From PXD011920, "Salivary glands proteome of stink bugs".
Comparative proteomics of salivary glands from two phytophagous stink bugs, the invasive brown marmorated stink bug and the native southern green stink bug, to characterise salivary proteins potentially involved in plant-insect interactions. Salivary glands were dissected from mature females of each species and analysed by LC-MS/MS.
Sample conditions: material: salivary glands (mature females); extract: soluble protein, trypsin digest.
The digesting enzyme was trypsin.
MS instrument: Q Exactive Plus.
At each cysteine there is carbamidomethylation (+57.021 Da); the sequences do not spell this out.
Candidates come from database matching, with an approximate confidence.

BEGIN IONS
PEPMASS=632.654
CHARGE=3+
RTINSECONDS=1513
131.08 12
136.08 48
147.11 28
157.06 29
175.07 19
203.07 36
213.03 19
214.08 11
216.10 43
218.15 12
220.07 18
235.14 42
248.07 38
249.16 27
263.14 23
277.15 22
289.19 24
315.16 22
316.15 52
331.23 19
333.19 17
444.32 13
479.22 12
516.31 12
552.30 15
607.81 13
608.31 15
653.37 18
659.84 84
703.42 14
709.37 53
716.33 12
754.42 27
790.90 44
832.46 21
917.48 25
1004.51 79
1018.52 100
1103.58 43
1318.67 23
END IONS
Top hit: SDIYVSQVSYTHQVAAK - 99%
Elemental formula: C84H130N22O28
Theoretical neutral mass: 1894.9425 Da
Bond coverage: 13 of 16
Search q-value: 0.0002
Order not fixed by the main ion series: S1-D2, S6-Q7, Q13-V14
Explained peaks: 147.11: y1, 218.15: y2, 289.19: y3, 516.31: y5, 653.37: y6, 754.42: y7, 917.48: y8, 1004.51: y9, 1103.58: y10, 552.30: y10 2+, 1318.67: y12, 659.84: y12 2+, 709.37: y13 2+, 790.90: y14 2+, 203.07: b2, 316.15: b3, 479.22: b4, 607.81: y11-NH3 2+, 175.07: a2, 216.10: int. SQ, 235.14: int. YV-CO, 249.16: int. IY-CO, 263.14: int. YV, 277.15: int. IY, 315.16: int. VSQ, 136.08: imm. Y, 608.31: y11-NH3 2+ iso1
Further peaks fit a co-eluting peptide: SCGEECVIAIK, 2+, precursor 633.30. Ions: 248.07: b2, 331.23: y3, 444.32: y4, 703.42: y6, 832.46: y7, 1018.52: y9